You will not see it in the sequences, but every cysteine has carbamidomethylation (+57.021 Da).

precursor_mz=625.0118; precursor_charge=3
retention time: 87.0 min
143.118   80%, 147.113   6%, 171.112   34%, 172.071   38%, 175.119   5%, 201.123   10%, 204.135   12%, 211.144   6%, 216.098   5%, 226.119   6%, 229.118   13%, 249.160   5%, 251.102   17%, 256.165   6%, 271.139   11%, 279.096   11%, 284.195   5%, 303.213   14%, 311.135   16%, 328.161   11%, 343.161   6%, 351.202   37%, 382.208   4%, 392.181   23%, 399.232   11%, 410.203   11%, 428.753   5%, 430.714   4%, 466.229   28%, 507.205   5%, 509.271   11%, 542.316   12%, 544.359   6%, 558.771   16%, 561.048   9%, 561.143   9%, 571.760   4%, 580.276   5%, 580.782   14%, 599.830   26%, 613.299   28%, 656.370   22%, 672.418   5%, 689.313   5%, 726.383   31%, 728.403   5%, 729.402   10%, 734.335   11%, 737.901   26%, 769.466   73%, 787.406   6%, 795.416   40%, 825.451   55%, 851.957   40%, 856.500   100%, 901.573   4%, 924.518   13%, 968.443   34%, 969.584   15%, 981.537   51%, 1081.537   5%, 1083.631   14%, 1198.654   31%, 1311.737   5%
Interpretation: GILDYLDNISPQQIRK, probability 99%
Modifications: none; Chemical formula: C83H137N23O26; Precursor mass error: +1.6 ppm; Explained intensity: 55%; Backbone bonds with an ion: 13 of 15; Protein: Fanconi anemia group D2 protein (FANCD2, Q9BXW9); Neutral mass: 1872.014 Da; Order not fixed by the main ion series: G1-I2, Q13-I14
Peak identities: 147.11 -> y1+; 303.21 -> y2+; 544.36 -> y4+; 672.42 -> y5+; 769.47 -> y6+; 856.50 -> y7+; 428.75 -> y7++; 969.58 -> y8+; 1083.63 -> y9+; 542.32 -> y9++; 1198.65 -> y10+; 599.83 -> y10++; 1311.74 -> y11+; 656.37 -> y11++; 737.90 -> y12++; 795.42 -> y13++; 851.96 -> y14++; 171.11 -> b2+; 284.20 -> b3+; 143.12 -> a2+; 201.12 -> IS internal; 226.12 -> PQ internal; 229.12 -> LD internal; 251.10 -> DY-CO internal; 279.10 -> DY internal; 343.16 -> LDN internal; 392.18 -> LDY internal; 507.21 -> DYLD internal

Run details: Sample source (organism): Homo sapiens. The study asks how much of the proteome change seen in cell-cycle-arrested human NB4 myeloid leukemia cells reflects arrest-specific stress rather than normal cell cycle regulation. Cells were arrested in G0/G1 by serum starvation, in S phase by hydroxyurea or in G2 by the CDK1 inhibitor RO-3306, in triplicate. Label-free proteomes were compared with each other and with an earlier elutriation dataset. Sample conditions: strain: NB4; material: cells; medium: RPMI-1640; method: label-free nanoLC-MS/MS, Q Exactive, Top10 HCD. Enzyme used for proteolysis: trypsin. The experiment used HCD for fragmentation.